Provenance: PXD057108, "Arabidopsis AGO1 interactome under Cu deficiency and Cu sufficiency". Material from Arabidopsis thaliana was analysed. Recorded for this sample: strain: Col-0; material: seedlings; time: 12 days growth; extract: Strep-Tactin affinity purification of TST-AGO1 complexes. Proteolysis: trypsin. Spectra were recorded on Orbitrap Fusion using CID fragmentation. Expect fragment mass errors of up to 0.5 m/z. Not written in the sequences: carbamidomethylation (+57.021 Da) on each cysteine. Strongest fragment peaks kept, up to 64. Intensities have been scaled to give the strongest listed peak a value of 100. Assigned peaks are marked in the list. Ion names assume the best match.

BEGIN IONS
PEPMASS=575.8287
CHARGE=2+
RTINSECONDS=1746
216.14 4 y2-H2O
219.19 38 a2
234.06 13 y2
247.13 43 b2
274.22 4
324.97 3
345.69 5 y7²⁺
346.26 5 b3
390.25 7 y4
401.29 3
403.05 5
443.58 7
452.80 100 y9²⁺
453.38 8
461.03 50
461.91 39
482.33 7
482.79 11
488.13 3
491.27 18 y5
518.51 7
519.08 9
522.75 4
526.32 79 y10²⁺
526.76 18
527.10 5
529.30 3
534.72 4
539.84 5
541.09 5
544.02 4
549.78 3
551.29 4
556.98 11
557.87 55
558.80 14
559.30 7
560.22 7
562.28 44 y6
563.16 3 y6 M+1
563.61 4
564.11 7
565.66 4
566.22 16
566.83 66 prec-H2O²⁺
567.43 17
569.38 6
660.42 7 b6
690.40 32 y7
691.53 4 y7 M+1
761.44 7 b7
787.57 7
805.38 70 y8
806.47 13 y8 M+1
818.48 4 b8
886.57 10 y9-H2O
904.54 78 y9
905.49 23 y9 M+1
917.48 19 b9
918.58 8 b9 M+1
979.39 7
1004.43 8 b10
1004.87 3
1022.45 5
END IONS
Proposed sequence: VFVDKATGVSK
P(correct): 99%
Error: +3.0 ppm
Observed mass: 1149.643 Da
Residues the ladder does not order: none